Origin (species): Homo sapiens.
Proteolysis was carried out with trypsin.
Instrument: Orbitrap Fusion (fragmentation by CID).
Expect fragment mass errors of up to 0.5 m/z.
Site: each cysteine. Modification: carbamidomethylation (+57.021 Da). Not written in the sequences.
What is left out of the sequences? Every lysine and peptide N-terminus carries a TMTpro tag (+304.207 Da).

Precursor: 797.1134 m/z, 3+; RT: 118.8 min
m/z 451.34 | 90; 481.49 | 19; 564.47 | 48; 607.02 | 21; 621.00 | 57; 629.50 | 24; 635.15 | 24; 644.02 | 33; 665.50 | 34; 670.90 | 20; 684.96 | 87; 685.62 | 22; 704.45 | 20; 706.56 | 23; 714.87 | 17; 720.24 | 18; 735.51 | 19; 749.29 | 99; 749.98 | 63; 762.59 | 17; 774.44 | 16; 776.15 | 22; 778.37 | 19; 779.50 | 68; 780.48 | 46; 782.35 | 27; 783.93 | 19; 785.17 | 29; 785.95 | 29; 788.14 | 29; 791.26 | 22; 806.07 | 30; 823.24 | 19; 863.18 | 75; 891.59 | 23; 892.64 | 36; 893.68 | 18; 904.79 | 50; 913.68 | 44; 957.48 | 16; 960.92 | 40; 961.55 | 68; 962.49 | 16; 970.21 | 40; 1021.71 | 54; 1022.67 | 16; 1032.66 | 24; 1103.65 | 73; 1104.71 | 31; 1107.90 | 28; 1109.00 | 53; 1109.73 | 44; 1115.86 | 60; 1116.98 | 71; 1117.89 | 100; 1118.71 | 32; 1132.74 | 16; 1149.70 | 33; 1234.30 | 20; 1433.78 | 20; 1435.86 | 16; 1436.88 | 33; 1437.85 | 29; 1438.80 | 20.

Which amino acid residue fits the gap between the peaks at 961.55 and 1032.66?
Observed difference: 71.11. Matching residue: alanine (A). Residue mass: 71.04.

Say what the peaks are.
451.34 y1+; 564.47 y2+; 665.50 y3+; 779.50 y4+; 892.64 y5+; 1021.71 y6+; 1149.70 y7+; 644.02 y8++; 714.87 y10++; 629.50 y14+++; 704.45 b4+; 961.55 b6+; 481.49 b6++; 1032.66 b7+; 1103.65 b8+; 621.00 b9++; 684.96 b10++; 749.29 b11++; 806.07 b12++; 863.18 b13++; 913.68 b14++; 970.21 b15++; 762.59 y4-NH3+; 1132.74 y7-NH3+; 791.26 prec-H2O+++; 893.68 y5+ isotope; 962.49 b6+ isotope; 1022.67 y6+ isotope; 1104.71 b8+ isotope

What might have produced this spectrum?
AQSLQEAAHQELNTLK
Certainty: very high
Close rivals: none